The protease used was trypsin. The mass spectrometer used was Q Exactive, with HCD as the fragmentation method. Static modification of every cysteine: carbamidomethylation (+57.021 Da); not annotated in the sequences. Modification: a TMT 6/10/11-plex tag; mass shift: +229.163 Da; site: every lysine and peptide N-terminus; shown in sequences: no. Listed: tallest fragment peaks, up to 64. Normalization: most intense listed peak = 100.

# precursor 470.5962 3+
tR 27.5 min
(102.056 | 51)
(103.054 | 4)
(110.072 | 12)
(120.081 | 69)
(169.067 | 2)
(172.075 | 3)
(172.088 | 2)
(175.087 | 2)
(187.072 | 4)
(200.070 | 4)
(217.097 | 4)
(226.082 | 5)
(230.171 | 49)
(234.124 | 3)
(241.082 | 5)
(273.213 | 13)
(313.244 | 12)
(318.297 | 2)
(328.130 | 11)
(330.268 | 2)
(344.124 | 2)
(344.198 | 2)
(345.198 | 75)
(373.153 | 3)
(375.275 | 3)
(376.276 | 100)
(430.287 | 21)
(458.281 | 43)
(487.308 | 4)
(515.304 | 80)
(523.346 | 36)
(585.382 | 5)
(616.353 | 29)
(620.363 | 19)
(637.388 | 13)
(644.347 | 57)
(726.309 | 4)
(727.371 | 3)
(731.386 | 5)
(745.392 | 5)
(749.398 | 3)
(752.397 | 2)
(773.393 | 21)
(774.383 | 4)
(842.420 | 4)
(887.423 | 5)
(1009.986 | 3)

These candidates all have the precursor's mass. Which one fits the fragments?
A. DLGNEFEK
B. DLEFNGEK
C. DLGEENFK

DLGEENFK, labeled C. Count the b and y ions that match: 4 for A, 3 for B and 8 for C.

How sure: 99%
Peak labels:
imm(E) 102.056
imm(F) 120.081
internal GE 187.072
cleaved tag 230.171
b1 345.198
y1 376.276
a2 430.287
b2 458.281
a3 487.308
b3 515.304
y2 523.346
a4 616.353
y3-NH3 620.363
y3 637.388
b4 644.347
a5 745.392
y4-NH3 749.398
b5 773.393